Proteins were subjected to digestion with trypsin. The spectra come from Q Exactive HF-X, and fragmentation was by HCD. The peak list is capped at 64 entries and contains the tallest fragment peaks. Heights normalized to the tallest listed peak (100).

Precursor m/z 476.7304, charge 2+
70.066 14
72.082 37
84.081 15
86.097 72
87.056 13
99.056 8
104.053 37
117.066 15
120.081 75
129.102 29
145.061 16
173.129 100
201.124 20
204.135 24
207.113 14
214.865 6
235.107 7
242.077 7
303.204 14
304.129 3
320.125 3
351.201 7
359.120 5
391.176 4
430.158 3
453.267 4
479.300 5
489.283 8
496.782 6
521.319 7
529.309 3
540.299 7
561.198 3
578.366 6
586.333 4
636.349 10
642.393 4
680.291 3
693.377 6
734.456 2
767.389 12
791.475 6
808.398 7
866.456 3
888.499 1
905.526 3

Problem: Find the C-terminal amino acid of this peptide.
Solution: Lysine, i.e. K.

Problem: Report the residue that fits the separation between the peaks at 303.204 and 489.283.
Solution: Taking the difference yields 186.079, in agreement with tryptophan (W), residue mass 186.079.

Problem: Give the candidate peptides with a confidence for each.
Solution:
#1 GSDGFWVGK (99%)

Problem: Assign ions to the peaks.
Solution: 204.135 [y2] | 303.204 [y3] | 489.283 [y4] | 636.349 [y5] | 693.377 [y6] | 808.398 [y7] | 145.061 [b2] | 129.102 [y1-H2O] | 242.077 [b3-H2O] | 117.066 [a2] | 320.125 [internal-DGF] | 391.176 [internal-GFW] | 72.082 [imm. V] | 84.081 [imm. K-NH3] | 120.081 [imm. F]
Another precursor seems to contribute: MADNEVMDAFRK, charge 3, m/z 476.22; its peaks: 521.319 [y4] | 561.198 [b5] | 767.389 [y6] | 866.456 [y7]